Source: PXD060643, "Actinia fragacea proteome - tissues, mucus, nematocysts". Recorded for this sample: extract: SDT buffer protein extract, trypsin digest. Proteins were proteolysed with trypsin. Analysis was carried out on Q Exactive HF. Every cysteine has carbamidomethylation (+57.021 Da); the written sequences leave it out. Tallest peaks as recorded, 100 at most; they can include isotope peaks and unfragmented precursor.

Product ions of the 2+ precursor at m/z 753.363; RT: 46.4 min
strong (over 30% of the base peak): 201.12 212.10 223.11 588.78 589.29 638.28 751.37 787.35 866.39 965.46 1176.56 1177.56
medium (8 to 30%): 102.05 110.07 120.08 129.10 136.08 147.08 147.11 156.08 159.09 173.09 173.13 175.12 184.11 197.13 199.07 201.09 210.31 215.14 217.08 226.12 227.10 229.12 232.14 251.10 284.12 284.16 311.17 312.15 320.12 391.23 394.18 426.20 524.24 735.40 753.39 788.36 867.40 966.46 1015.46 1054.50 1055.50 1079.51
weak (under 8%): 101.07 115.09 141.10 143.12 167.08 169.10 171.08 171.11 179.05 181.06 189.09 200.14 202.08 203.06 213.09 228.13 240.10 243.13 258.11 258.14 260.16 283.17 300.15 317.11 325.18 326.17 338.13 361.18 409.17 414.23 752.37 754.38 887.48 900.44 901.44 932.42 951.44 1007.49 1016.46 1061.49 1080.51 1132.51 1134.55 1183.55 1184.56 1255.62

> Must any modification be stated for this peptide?
No, none.

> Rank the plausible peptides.
ESLPNVDINYEGR (99%)

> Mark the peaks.
a1 at 102.05; immonium Y at 136.08; int. SL-CO at 173.13; y1 at 175.12; int. PN-CO at 184.11; a2 at 189.09; b2-H2O at 199.07; int. IN-CO at 200.14; int. SL at 201.12; int. PN at 212.10; b2 at 217.08; int. IN at 228.13; int. DI at 229.12; y2 at 232.14; int. PNV at 311.17; b3-H2O at 312.15; int. LPN at 325.18; y3 at 361.18; int. PNVD at 426.20; y4 at 524.24; y10++ at 588.78; y10++ isotope at 589.29; y5 at 638.28; y6 at 751.37; y6 isotope at 752.37; y7 at 866.39; y7 isotope at 867.40; y8 at 965.46; y8 isotope at 966.46; y9-H2O at 1061.49; y9 at 1079.51; y9 isotope at 1080.51; y10 at 1176.56; y10 isotope at 1177.56

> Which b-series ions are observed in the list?
b2.

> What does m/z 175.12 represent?
Ion: y1. m/z: 175.12. Corresponds to the last residue (R), charge 1+.

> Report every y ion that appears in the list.
y1, y2, y3, y4, y5, y6, y7, y8, y9 and y10.

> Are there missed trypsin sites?
There are none.